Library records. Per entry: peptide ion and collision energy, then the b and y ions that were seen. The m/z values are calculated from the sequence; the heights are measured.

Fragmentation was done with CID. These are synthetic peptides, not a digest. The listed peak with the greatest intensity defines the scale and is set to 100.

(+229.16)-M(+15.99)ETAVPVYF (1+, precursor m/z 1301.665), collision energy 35
506.248 : 3.0 b(2)
525.271 : 4.0 y(4)
607.296 : 4.0 b(3)
678.333 : 23.0 b(4)
695.376 : 2.0 y(6)
777.401 : 100.0 b(5)
874.454 : 2.0 b(6)
973.523 : 19.0 b(7)
1136.586 : 30.0 b(8)

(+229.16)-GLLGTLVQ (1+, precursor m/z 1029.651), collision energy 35
400.276 : 10.0 b(2)
513.360 : 17.0 b(3)
570.381 : 11.0 b(4)
671.429 : 35.0 b(5)
784.513 : 68.0 b(6)
883.581 : 100.0 b(7)

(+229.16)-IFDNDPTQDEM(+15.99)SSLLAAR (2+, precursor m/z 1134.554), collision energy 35
490.323 : 3.4 b(2)
605.350 : 34.5 b(3)
719.393 : 3.4 b(4)
834.419 : 100.0 b(5)
993.503 : 13.8 y(9)
1108.530 : 3.4 y(10)
1160.578 : 3.4 b(8)
1275.605 : 20.7 b(9)
1404.648 : 3.4 b(10)
1434.689 : 51.7 y(13)
1663.759 : 13.8 y(15)

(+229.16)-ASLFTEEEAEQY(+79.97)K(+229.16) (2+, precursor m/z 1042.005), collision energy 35
301.207 : 8.0 b(1)
376.276 : 30.0 y(1)
388.239 : 29.0 b(2)
501.323 : 42.0 b(3)
603.268 : 2.0 y(7)^2+
619.305 : 32.0 y(2)
648.392 : 58.0 b(4)
718.313 : 1.0 y(9)^2+
747.364 : 4.0 y(3)
749.440 : 32.0 b(5)
848.389 : 4.0 y(11)^2+
876.407 : 5.0 y(4)
878.482 : 74.0 b(6)
891.905 : 5.0 y(12)^2+
947.444 : 100.0 y(5)
1007.525 : 72.0 b(7)
1076.486 : 15.0 y(6)
1136.567 : 95.0 b(8)
1205.529 : 24.0 y(7)
1207.604 : 52.0 b(9)
1334.571 : 11.0 y(8)
1336.647 : 69.0 b(10)
1435.619 : 58.0 y(9)
1464.706 : 31.0 b(11)
1582.688 : 46.0 y(10)
1695.772 : 11.0 y(11)
1707.735 : 16.0 b(12)
1782.804 : 28.0 y(12)

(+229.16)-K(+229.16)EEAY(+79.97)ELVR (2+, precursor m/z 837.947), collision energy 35
274.187 : 4.0 y(2)
387.271 : 17.0 y(3)
415.694 : 2.0 y(6)^2+
458.779 : 4.0 b(4)^2+
516.314 : 8.0 y(4)
580.294 : 4.0 b(5)^2+
587.428 : 46.0 b(1)
644.815 : 37.0 b(6)^2+
701.357 : 70.0 b(7)^2+
716.471 : 58.0 b(2)
750.891 : 53.0 b(8)^2+
759.344 : 100.0 y(5)
830.381 : 23.0 y(6)
845.513 : 32.0 b(3)
916.550 : 13.0 b(4)
959.423 : 4.0 y(7)
1088.466 : 15.0 y(8)
1159.580 : 7.0 b(5)
1288.623 : 23.0 b(6)
1401.707 : 21.0 b(7)
1500.775 : 60.0 b(8)

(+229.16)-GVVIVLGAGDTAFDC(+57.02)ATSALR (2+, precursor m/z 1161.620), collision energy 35
359.240 : 3.0 y(3)
386.260 : 19.0 b(2)
446.272 : 2.0 y(4)
485.328 : 33.0 b(3)
547.320 : 1.0 y(5)
598.413 : 56.0 b(4)
618.357 : 2.0 y(6)
692.812 : 2.0 y(13)^2+
697.481 : 82.0 b(5)
778.388 : 59.0 y(7)
810.565 : 47.0 b(6)
867.586 : 31.0 b(7)
893.415 : 9.0 y(8)
938.624 : 41.0 b(8)
968.993 : 3.0 y(19)^2+
995.645 : 13.0 b(9)
1018.528 : 2.0 y(20)^2+
1040.483 : 15.0 y(9)
1110.672 : 53.0 b(10)
1111.520 : 37.0 y(10)
1212.568 : 87.0 y(11)
1282.757 : 12.0 b(12)
1327.595 : 18.0 y(12)
1384.616 : 62.0 y(13)
1429.825 : 8.0 b(13)
1455.653 : 24.0 y(14)
1512.675 : 100.0 y(15)
1544.852 : 37.0 b(14)
1625.759 : 63.0 y(16)
1704.883 : 3.0 b(15)
1724.827 : 41.0 y(17)
1775.920 : 4.0 b(16)
1837.911 : 18.0 y(18)
1936.980 : 11.0 y(19)

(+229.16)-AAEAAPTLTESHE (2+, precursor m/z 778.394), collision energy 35
285.119 : 18.0 y(2)
301.207 : 6.0 b(1)
372.151 : 29.0 y(3)
501.194 : 31.0 y(4)
572.324 : 33.0 b(4)
602.242 : 21.0 y(5)
628.294 : 2.0 y(12)^2+
643.361 : 100.0 b(5)
704.867 : 39.0 b(12)^2+
715.326 : 13.0 y(6)
740.414 : 3.0 b(6)
816.373 : 1.0 y(7)
841.462 : 19.0 b(7)
913.426 : 34.0 y(8)
954.546 : 31.0 b(8)
984.463 : 10.0 y(9)
1055.500 : 32.0 y(10)
1184.543 : 2.0 y(11)
1184.636 : 51.0 b(10)
1255.580 : 9.0 y(12)
1271.668 : 52.0 b(11)

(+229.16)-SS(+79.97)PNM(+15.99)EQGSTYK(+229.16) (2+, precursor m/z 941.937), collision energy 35
317.202 : 5.0 b(1)
376.276 : 18.0 y(1)
456.753 : 2.0 y(6)^2+
484.201 : 30.0 b(2)
539.339 : 14.0 y(2)
640.387 : 11.0 y(3)
695.296 : 11.0 b(4)
700.340 : 2.0 y(10)^2+
727.419 : 9.0 y(4)
783.839 : 2.0 y(11)^2+
784.440 : 29.0 y(5)
842.332 : 14.0 b(5)
912.499 : 28.0 y(6)
971.374 : 11.0 b(6)
1041.541 : 15.0 y(7)
1099.433 : 11.0 b(7)
1156.454 : 3.0 b(8)
1188.577 : 7.0 y(8)
1302.620 : 1.0 y(9)
1399.672 : 100.0 y(10)
1507.597 : 3.0 b(11)
1566.671 : 2.0 y(11)

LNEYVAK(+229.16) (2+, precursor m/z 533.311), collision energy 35
228.134 : 8.0 b(2)
357.177 : 14.0 b(3)
376.276 : 39.0 y(1)
419.747 : 4.0 y(5)^2+
447.313 : 100.0 y(2)
476.769 : 3.0 y(6)^2+
520.240 : 21.0 b(4)
546.381 : 43.0 y(3)
619.309 : 43.0 b(5)
690.346 : 15.0 b(6)
709.445 : 21.0 y(4)
838.487 : 10.0 y(5)

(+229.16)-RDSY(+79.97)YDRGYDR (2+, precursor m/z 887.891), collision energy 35
386.271 : 12.0 b(1)
501.298 : 59.0 b(2)
510.231 : 9.0 y(4)
588.330 : 4.0 b(3)
633.279 : 2.0 b(7)^2+
661.790 : 31.0 b(8)^2+
666.332 : 24.0 y(5)
695.259 : 2.0 y(10)^2+
743.322 : 14.0 b(9)^2+
781.359 : 4.0 y(6)
800.835 : 50.0 b(10)^2+
831.360 : 26.0 b(4)
994.423 : 3.0 b(5)
1109.450 : 99.0 b(6)
1187.452 : 1.0 y(8)
1265.551 : 6.0 b(7)
1274.484 : 35.0 y(9)
1389.511 : 7.0 y(10)
1485.636 : 9.0 b(9)
1600.663 : 100.0 b(10)

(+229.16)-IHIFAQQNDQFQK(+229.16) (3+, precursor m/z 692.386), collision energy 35
297.202 : 2.0 b(3)^2+
343.254 : 8.0 b(1)
370.736 : 6.0 b(4)^2+
376.276 : 53.0 y(1)
390.234 : 3.0 y(4)^2+
406.255 : 8.0 b(5)^2+
470.284 : 30.0 b(6)^2+
480.313 : 11.0 b(2)
504.334 : 75.0 y(2)
534.314 : 43.0 b(7)^2+
568.799 : 12.0 y(7)^2+
591.335 : 40.0 b(8)^2+
593.397 : 24.0 b(3)
632.828 : 18.0 y(8)^2+
648.849 : 60.0 b(9)^2+
651.403 : 70.0 y(3)
668.346 : 19.0 y(9)^2+
712.878 : 86.0 b(10)^2+
740.466 : 21.0 b(4)
741.881 : 14.0 y(10)^2+
779.461 : 29.0 y(4)
786.412 : 100.0 b(11)^2+
798.423 : 3.0 y(11)^2+
811.503 : 30.0 b(5)
850.441 : 44.0 b(12)^2+
866.952 : 2.0 y(12)^2+
894.488 : 19.0 y(5)
939.561 : 17.0 b(6)
1008.531 : 24.0 y(6)
1067.620 : 6.0 b(7)
1136.590 : 6.0 y(7)
1181.663 : 5.0 b(8)
1296.690 : 2.0 b(9)
1335.685 : 1.0 y(9)
1424.748 : 1.0 b(10)

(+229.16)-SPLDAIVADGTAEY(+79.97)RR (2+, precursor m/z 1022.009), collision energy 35
317.202 : 5.0 b(1)
331.220 : 1.0 y(2)
414.255 : 4.0 b(2)
524.216 : 1.0 y(8)^2+
527.339 : 6.0 b(3)
559.735 : 3.0 y(9)^2+
574.250 : 8.0 y(3)
609.269 : 2.0 y(10)^2+
642.366 : 65.0 b(4)
665.811 : 14.0 y(11)^2+
701.330 : 5.0 y(12)^2+
703.292 : 2.0 y(4)
713.403 : 10.0 b(5)
758.843 : 8.0 y(13)^2+
774.329 : 5.0 y(5)
815.385 : 6.0 y(14)^2+
826.487 : 14.0 b(6)
863.912 : 18.0 y(15)^2+
875.377 : 9.0 y(6)
925.556 : 16.0 b(7)
932.399 : 96.0 y(7)
934.953 : 19.0 b(15)^2+
996.593 : 14.0 b(8)
1047.426 : 3.0 y(8)
1111.620 : 100.0 b(9)
1118.463 : 6.0 y(9)
1168.641 : 4.0 b(10)
1217.531 : 7.0 y(10)
1269.689 : 3.0 b(11)
1330.615 : 3.0 y(11)
1340.726 : 2.0 b(12)
1401.652 : 29.0 y(12)
1469.769 : 7.0 b(13)
1516.679 : 2.0 y(13)
1629.763 : 3.0 y(14)
1712.798 : 1.0 b(14)
1726.816 : 3.0 y(15)
1868.899 : 5.0 b(15)

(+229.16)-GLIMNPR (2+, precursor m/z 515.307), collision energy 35
175.119 : 9.0 y(1)
259.131 : 3.0 y(4)^2+
272.172 : 18.0 y(2)
287.192 : 10.0 b(1)
372.215 : 10.0 y(6)^2+
386.215 : 4.0 y(3)
400.276 : 41.0 b(2)
630.339 : 20.0 y(5)
644.400 : 43.0 b(4)
743.423 : 9.0 y(6)
758.443 : 100.0 b(5)
855.496 : 12.0 b(6)

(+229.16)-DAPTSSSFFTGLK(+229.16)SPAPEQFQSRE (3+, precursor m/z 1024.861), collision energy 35
345.197 : 30.0 b(1)
391.194 : 3.0 y(3)
416.234 : 21.0 b(2)
510.741 : 2.0 y(8)^2+
513.287 : 2.0 b(3)
519.252 : 5.0 y(4)
614.335 : 8.0 b(4)
638.302 : 2.0 y(11)^2+
666.321 : 8.0 y(5)
701.367 : 7.0 b(5)
788.399 : 7.0 b(6)
794.379 : 35.0 y(6)
816.931 : 21.0 y(12)^2+
873.473 : 14.0 y(13)^2+
875.431 : 13.0 b(7)
899.493 : 100.0 b(13)^2+
901.984 : 35.0 y(14)^2+
923.422 : 5.0 y(7)
943.009 : 82.0 b(14)^2+
952.507 : 23.0 y(15)^2+
991.535 : 7.0 b(15)^2+
1027.054 : 6.0 b(16)^2+
1075.580 : 2.0 b(17)^2+
1091.512 : 10.0 y(9)
1099.576 : 8.0 y(17)^2+
1140.102 : 28.0 b(18)^2+
1143.092 : 7.0 y(18)^2+
1169.568 : 9.0 b(9)
1186.608 : 10.0 y(19)^2+
1188.564 : 70.0 y(10)
1204.131 : 3.0 b(19)^2+
1230.124 : 3.0 y(20)^2+
1270.615 : 9.0 b(10)
1275.596 : 48.0 y(11)
1277.665 : 24.0 b(20)^2+
1280.648 : 6.0 y(21)^2+
1327.637 : 9.0 b(11)
1329.174 : 23.0 y(22)^2+
1341.694 : 8.0 b(21)^2+
1364.693 : 54.0 y(23)^2+
1385.210 : 5.0 b(22)^2+
1440.721 : 13.0 b(12)
1632.854 : 7.0 y(12)
1745.938 : 2.0 y(13)
1797.979 : 1.0 b(13)
1802.960 : 4.0 y(14)
1904.007 : 2.0 y(15)